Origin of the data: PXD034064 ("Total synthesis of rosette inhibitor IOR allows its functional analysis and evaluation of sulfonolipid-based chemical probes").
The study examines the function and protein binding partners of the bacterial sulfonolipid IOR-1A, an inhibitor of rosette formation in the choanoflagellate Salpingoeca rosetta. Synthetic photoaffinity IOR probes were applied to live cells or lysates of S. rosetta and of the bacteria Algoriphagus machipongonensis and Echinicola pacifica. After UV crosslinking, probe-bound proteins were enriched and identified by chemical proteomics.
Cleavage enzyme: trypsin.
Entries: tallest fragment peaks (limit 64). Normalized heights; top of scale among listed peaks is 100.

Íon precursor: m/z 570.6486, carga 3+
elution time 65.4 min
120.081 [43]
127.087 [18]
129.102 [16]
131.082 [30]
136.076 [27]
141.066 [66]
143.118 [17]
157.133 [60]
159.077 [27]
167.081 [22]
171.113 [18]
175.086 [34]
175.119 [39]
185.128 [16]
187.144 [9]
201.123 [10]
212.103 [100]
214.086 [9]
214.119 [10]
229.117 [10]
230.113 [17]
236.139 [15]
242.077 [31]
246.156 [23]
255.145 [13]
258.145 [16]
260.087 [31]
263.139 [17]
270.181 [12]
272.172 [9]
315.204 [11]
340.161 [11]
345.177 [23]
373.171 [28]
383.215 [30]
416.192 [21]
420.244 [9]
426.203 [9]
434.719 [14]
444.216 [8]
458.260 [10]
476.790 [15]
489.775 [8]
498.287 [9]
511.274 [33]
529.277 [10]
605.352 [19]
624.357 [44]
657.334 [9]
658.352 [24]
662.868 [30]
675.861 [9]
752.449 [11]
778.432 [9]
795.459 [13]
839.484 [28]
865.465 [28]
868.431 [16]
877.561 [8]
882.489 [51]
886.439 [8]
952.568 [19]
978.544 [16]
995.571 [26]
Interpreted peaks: none made
Proposed sequence: unassigned
Precursor neutral mass: 1708.924 Da